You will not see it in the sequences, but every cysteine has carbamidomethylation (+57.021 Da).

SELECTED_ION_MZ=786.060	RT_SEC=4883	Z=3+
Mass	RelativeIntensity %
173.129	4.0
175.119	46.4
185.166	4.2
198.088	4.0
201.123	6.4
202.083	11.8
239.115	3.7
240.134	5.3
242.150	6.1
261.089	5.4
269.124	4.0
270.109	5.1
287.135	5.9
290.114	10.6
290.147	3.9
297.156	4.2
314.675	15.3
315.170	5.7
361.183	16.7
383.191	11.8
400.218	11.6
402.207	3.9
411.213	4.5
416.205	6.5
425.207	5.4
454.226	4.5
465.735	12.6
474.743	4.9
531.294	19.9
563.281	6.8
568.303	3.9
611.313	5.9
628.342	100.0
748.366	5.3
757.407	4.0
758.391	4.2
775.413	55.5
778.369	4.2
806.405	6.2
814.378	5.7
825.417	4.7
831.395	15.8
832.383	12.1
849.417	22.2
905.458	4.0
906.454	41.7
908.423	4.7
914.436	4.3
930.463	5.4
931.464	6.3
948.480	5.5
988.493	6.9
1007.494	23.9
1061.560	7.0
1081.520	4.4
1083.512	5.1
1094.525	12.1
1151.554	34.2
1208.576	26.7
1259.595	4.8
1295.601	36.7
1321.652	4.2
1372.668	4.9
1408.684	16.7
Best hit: [Carbamyl]-KDLYANTVLSGGSTMFPGIADR [0.80] or K[Carbamyl]DLYANTVLSGGSTMFPGIADR [0.05]
Precursor neutral mass: 2355.158 Da
Peak labels under the best match: int(TV-CO) (173.129), y_1 (175.119), int(TV) (201.123), int(SGG) (202.083), int(GIA) (242.150), b_2-H2O (269.124), b_2-NH3 (270.109), b_2 (287.135), y_2 (290.147), y_6(2+) (314.675), y_3 (361.183), b_3-NH3 (383.191), b_3 (400.218), b_7-H2O(2+) (416.205), b_7(2+) (425.207), b_8-H2O(2+) (465.735), b_8(2+) (474.743), y_5 (531.294), b_4 (563.281), y_6-NH3 (611.313), y_6 (628.342), b_6 (748.366), y_7-H2O (757.407), y_7-NH3 (758.391), y_7 (775.413), b_7-H2O (831.395), b_7-NH3 (832.383), b_7 (849.417), y_8 (906.454), b_8-H2O (930.463), b_8-NH3 (931.464), b_8 (948.480), y_9 (1007.494), b_9 (1061.560), y_10 (1094.525), y_11 (1151.554), y_12 (1208.576), y_13 (1295.601), y_14 (1408.684)

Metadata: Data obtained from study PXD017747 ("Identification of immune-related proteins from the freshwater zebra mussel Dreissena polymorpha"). Sample organism: Dreissena polymorpha. The proteins underwent trypsin digestion. Instrument: Q Exactive HF.